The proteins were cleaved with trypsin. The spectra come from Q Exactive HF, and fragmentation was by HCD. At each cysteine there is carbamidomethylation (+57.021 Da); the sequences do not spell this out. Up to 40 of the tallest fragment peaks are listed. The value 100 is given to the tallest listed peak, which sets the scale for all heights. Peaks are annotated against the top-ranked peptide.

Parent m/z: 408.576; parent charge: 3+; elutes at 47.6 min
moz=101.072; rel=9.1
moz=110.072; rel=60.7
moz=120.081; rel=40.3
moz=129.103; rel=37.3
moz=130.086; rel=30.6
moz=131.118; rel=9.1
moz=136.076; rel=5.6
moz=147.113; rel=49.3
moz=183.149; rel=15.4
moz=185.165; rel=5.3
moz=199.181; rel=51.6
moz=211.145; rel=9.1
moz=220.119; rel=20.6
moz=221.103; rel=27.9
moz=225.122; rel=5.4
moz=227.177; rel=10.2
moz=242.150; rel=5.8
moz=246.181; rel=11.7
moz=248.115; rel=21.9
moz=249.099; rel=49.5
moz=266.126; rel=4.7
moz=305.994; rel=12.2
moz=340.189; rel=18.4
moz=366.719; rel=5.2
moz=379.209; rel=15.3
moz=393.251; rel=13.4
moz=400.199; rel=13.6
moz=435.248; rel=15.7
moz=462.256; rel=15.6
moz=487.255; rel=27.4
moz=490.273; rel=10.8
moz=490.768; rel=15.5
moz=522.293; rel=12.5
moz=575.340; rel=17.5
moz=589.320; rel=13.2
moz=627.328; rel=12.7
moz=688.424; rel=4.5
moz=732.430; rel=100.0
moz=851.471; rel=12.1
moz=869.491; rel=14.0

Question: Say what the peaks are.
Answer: y1 = 147.113 | y2 = 246.181 | y3 = 393.251 | y4 = 522.293 | y6 = 732.430 | y6++ = 366.719 | y7 = 869.491 | y7++ = 435.248 | b2 = 227.177 | y1-H2O = 129.103 | y1-NH3 = 130.086 | y7-H2O = 851.471 | y8-H2O++ = 490.273 | y8-NH3++ = 490.768 | a2 = 199.181 | int. PI-CO = 183.149 | int. PI = 211.145 | int. IQ = 242.150 | int. QH = 266.126 | int. PIE = 340.189 | int. IQH = 379.209 | int. PIEF = 487.255 | immonium Q = 101.072 | immonium H = 110.072 | immonium F = 120.081

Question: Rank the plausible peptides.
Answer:
1. IIQHPIEFVK 99%

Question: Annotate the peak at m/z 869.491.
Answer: m/z 869.491 is y7: the last 7 residues (HPIEFVK), charge 1+.